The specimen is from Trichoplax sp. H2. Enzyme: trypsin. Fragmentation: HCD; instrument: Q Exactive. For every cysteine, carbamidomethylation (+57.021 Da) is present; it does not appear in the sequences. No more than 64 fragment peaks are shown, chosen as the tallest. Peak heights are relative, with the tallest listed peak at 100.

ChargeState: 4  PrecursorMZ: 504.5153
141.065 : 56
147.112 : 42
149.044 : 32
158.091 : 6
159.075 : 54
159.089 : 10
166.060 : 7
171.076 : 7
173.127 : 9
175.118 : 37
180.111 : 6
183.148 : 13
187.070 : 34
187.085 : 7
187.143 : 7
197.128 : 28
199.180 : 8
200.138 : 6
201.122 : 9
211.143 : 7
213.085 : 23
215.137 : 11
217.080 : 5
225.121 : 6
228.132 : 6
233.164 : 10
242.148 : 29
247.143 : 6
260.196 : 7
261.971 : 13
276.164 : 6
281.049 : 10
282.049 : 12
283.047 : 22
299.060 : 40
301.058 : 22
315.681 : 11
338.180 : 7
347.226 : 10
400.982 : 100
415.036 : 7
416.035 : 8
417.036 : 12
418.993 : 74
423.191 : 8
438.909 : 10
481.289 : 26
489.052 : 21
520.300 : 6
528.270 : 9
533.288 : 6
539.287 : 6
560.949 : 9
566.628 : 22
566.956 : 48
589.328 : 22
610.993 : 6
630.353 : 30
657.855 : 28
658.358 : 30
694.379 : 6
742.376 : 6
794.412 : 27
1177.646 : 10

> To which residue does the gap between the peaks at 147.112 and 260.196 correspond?
The residue mass of leucine or isoleucine (L/I) is 113.084, which matches the gap of 113.084.

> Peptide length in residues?
17 residues in total.

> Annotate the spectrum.
* 159.075 = a2
* 147.112 = y1
* 187.070 = b2
* 658.358 = y11^2 isotope
* 657.855 = y11^2
* 794.412 = y13^2
* 481.289 = y8^2
* 589.328 = y10^2
* 438.909 = y11^3
* 1177.646 = y10
* 159.089 = Imm-W
* 347.226 = y3
* 260.196 = y2
* 742.376 = y12-17^2

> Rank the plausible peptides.
1. GELQSWHSELRPFTSLK, 0.99

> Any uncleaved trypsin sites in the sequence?
There are none.

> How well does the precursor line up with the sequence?
We calculate m/z 504.5141, so the error is +2.4 ppm.

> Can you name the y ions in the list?
y1, y2, y3, y8, y10, y11 and y13.

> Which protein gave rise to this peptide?
EGF domain-specific O-linked N-acetylglucosamine transferase (TRIADDRAFT_32818, B3SBL4, Trichoplax adhaerens), residues 152 to 168.